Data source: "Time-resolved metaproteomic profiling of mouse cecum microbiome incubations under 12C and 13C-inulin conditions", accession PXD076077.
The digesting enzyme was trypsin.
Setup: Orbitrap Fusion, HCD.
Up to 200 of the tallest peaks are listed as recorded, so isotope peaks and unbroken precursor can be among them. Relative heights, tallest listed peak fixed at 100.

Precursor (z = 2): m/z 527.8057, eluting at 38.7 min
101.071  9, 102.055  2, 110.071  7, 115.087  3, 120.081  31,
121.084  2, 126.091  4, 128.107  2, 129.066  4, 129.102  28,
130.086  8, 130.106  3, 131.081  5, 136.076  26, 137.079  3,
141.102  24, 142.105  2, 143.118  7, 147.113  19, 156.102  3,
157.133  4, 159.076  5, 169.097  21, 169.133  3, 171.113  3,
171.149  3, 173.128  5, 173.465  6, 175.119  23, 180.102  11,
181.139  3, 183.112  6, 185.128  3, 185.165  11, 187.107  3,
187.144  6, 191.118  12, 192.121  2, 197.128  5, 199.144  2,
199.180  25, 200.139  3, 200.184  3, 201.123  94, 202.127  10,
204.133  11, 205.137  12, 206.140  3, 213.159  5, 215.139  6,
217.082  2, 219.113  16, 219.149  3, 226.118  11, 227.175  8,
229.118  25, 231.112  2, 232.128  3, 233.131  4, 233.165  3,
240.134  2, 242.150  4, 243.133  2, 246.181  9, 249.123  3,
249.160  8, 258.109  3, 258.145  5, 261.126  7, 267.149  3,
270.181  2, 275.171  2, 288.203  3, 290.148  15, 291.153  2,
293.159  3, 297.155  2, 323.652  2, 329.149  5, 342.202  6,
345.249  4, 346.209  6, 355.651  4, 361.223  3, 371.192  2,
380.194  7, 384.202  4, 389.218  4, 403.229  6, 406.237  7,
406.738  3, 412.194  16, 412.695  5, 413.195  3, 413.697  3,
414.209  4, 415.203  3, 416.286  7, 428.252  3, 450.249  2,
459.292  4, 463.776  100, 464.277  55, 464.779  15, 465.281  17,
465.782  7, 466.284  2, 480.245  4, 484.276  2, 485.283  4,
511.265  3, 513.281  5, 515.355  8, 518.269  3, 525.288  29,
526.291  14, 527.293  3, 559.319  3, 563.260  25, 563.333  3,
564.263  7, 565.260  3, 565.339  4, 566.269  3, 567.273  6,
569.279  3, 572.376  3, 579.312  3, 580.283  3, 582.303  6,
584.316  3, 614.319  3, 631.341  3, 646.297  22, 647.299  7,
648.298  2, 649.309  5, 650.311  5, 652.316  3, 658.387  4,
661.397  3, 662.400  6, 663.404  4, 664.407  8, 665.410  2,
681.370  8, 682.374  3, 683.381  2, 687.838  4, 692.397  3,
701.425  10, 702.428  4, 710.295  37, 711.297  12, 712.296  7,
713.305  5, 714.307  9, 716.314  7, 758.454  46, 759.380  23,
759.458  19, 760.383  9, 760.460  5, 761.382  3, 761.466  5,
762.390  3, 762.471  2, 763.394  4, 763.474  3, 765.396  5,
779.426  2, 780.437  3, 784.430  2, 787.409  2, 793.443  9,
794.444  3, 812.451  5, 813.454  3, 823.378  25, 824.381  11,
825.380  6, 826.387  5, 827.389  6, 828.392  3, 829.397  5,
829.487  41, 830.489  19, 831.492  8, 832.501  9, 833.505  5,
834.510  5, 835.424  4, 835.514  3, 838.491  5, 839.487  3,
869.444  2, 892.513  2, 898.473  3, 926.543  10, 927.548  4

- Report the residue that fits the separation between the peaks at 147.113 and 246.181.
  The separation is 99.068, consistent with valine (V) at residue mass 99.068.

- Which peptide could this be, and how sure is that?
  GAPAGWVAVVK (confidence 0.99)

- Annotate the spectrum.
  147.113,y1 +K
246.181,y2 +V
345.249,y3 +V
416.286,y4 +A
515.355,y5 +V
758.454,y7 +GW
829.487,y8 +A
926.543,y9 +P
463.776,y9(2+)
129.066,b2 +GA
226.118,b3 +P
297.155,b4 +A
129.102,y1-18
130.086,y1-17
101.071,a2
240.134,int(APA)
270.181,int(VAV)
412.194,int(PAGW)
511.265,int(PAGWV)
582.303,int(PAGWVA)
130.106,y1-18 M+1
413.195,int(PAGW) M+1
464.277,y9(2+) M+1
464.779,y9(2+) M+2
465.281,y9(2+) M+3
759.458,y7 M+1
760.460,y7 M+2
761.466,y7 M+3
830.489,y8 M+1
831.492,y8 M+2
927.548,y9 M+1